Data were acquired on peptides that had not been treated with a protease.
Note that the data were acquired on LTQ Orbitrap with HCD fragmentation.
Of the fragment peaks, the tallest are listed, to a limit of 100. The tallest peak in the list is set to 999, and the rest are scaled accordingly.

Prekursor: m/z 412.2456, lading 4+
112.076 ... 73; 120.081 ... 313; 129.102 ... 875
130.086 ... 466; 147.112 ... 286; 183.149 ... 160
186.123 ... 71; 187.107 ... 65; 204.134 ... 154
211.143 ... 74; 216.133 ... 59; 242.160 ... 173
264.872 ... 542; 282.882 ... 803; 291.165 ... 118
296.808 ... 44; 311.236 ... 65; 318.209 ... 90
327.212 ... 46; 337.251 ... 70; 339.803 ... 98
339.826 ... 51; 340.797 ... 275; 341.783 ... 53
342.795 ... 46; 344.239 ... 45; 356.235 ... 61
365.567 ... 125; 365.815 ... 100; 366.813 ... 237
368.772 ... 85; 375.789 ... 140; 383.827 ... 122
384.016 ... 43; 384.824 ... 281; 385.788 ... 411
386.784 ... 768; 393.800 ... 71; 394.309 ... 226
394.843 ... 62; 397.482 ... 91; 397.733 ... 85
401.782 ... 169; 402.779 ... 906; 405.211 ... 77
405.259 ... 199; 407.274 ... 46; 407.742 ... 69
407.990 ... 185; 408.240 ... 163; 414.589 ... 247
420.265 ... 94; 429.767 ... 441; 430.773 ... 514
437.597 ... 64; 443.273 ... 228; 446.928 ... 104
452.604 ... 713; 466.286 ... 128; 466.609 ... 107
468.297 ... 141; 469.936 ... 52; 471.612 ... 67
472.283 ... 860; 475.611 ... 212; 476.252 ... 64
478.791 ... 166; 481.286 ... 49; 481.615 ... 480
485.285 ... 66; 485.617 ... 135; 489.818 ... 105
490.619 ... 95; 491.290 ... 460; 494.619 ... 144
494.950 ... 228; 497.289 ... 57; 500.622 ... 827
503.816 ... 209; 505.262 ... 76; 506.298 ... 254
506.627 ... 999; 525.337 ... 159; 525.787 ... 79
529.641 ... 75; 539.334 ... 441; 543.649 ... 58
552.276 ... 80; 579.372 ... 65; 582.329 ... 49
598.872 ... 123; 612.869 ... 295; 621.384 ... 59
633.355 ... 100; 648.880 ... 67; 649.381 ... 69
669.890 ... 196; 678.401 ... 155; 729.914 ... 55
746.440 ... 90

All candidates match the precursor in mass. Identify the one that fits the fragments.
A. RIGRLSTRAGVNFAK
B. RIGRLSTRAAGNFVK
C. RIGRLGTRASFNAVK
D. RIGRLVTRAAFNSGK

It's D: RIGRLVTRAAFNSGK. Compare the matched b and y ions: 7 for A, 7 for B, 8 for C and 19 for D.

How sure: 99%
Fragment annotation: 147.11 (y1+) | 204.13 (y2+) | 291.17 (y3+) | 405.21 (y4+) | 552.28 (y5+) | 476.25 (y9++) | 525.79 (y10++) | 582.33 (y11++) | 497.29 (y14+++) | 327.21 (b3+) | 242.16 (b4++) | 318.21 (b8+++) | 365.57 (b10+++) | 621.38 (b11++) | 414.59 (b11+++) | 678.40 (b12++) | 452.60 (b12+++) | 481.62 (b13+++) | 500.62 (b14+++) | 129.10 (y1-H2O+) | 130.09 (y1-NH3+) | 186.12 (y2-H2O+) | 187.11 (y2-NH3+) | 466.29 (b4-NH3+) | 579.37 (b5-NH3+) | 468.30 (b8-NH3++) | 503.82 (b9-NH3++) | 539.33 (b10-NH3++) | 612.87 (b11-NH3++) | 669.89 (b12-NH3++) | 407.74 (prec-H2O++++) | 407.99 (prec-NH3++++) | 120.08 (imm F) | 408.24 (prec-NH3++++ iso1)